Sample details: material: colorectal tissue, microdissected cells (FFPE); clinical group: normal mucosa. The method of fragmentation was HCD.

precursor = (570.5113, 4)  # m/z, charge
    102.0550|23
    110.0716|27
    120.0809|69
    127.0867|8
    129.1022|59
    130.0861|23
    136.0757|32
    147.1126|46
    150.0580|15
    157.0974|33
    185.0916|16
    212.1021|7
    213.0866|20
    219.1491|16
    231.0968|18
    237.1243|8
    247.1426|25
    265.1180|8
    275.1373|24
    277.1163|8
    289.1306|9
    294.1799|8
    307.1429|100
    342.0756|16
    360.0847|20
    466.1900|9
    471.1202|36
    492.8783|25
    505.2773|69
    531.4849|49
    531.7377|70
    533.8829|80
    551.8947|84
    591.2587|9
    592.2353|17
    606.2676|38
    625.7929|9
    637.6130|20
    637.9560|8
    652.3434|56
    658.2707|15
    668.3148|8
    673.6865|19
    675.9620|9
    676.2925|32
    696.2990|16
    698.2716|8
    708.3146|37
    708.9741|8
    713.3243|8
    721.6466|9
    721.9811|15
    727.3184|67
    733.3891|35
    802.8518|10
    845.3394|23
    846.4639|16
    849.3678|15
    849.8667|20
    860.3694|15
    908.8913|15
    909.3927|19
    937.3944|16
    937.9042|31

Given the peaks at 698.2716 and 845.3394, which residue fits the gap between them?
The residue matching the gap of 147.0678 is phenylalanine (F), residue mass 147.0684.

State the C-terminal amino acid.
Lysine (K).

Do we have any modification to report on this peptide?
Yes, report carbamidomethylation on C18.

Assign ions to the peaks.
imm E	102.0550
imm H	110.0716
imm F	120.0809
a2	129.1022
y1-17	130.0861
y1	147.1126
b2	157.0974
y2-18	289.1306
y2	307.1429
b5-17	466.1900
y17^4	531.4849
y17^4 isotope	531.7377
y15^3	637.6130
y10^2	658.2707
y16^3	675.9620
y5	698.2716
y17^3	708.3146
y18^3	727.3184
y6	845.3394
y13^2	849.3678
y13^2 isotope	849.8667

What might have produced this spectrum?
VGPDNVPREFGEHFEFDC[+57.0215]K
Certainty: 99%